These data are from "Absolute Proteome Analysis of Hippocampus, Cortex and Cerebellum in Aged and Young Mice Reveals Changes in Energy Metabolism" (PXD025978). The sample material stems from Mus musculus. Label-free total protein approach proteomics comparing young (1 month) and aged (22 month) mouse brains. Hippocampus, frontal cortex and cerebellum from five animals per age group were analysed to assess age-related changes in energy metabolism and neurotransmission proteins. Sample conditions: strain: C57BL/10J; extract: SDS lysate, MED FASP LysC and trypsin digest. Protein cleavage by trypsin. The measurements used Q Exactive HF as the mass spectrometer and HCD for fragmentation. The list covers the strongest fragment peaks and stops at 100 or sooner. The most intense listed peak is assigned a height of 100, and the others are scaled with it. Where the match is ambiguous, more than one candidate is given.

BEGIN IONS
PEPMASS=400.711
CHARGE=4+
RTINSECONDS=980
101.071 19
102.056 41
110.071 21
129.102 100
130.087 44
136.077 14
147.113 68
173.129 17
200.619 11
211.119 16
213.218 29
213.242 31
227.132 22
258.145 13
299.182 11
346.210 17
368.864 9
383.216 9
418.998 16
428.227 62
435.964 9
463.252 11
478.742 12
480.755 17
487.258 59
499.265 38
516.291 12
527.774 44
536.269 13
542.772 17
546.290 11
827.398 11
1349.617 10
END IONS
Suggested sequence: ARAEAQARAEAEAQK (0.99)
Mods: none; Formula: C64H110N24O24; Share of listed intensity explained: 70%; Bonds covered: 8 of 14; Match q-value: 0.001; Source protein: LIM domain only 7 (Lmo7, A0AAQ4VMW3); Precursor neutral mass: 1598.815 Da; Residues whose order the peaks leave open: A1-A3, A7-A9, A11-E12, A13-Q14
Assigned peaks: y_1 147.113, y_3 346.210, y_5 546.290, y_9 2+ 487.258, b_3 299.182, b_4 428.227, b_5 499.265, b_9 2+ 463.252, b_10 2+ 527.774, y_1-H2O 129.102, y_1-NH3 130.087, y_2-NH3 258.145, y_9-NH3 2+ 478.742, y_10-NH3 2+ 542.772, b_2-NH3 211.119, immonium Q 101.071, immonium E 102.056